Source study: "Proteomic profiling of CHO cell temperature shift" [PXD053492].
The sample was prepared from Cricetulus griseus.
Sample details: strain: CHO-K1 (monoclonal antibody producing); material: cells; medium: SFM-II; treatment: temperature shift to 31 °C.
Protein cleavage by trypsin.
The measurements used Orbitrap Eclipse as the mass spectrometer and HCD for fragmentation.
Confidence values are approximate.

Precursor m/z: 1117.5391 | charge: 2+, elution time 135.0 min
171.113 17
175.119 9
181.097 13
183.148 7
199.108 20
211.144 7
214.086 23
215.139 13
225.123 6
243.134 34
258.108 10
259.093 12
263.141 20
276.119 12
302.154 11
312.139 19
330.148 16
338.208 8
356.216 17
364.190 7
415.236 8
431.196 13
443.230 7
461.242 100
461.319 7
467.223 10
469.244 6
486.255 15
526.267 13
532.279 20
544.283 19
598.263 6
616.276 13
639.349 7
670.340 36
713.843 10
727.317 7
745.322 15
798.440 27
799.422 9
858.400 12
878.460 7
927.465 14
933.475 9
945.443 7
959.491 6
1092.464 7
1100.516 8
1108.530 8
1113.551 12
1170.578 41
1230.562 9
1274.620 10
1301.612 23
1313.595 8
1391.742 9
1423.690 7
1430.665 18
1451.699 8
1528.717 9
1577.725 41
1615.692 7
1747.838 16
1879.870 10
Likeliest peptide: ELLMGIFEMGWEKPSPIQE
Chance of being right: 0.99
Modified residues: none
Chemical formula: C102H156N22O30S2
Calculated mass: 2233.0799 Da
Intensity explained: 50%
Backbone bonds with an ion: 14 of 18
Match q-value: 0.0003
From protein: Probable ATP-dependent RNA helicase DDX6 (Ddx6, G3I5T3)
Position in protein: 106-124
Observed mass: 2233.064 Da
Cleavage: one end was not made by the enzyme
Stretches of unproven order: E1-L2, P14-S15, P16-I17, Q18-E19
Ions assigned: 171.113 = internal-GI | 183.148 = internal-PI-CO | 211.144 = internal-PI | 215.139 = a2+ | 225.123 = b2-H2O+ | 243.134 = b2+ | 258.108 = y2-H2O+ | 259.093 = y2-NH3+ | 276.119 = y2+ | 302.154 = internal-LMG | 338.208 = b3-H2O+ | 356.216 = b3+ | 415.236 = internal-LLMG | 469.244 = b4-H2O+ | 486.255 = y4+ | 526.267 = b5-H2O+ | 544.283 = b5+ | 639.349 = b6-H2O+ | 670.340 = y6+ | 798.440 = y7+ | 927.465 = y8+ | 933.475 = b8+ | 1108.530 = precursor-H2O++ | 1113.551 = y9+ | 1170.578 = y10+ | 1301.612 = y11+ | 1430.665 = y12+ | 1577.725 = y13+ | 1747.838 = y15+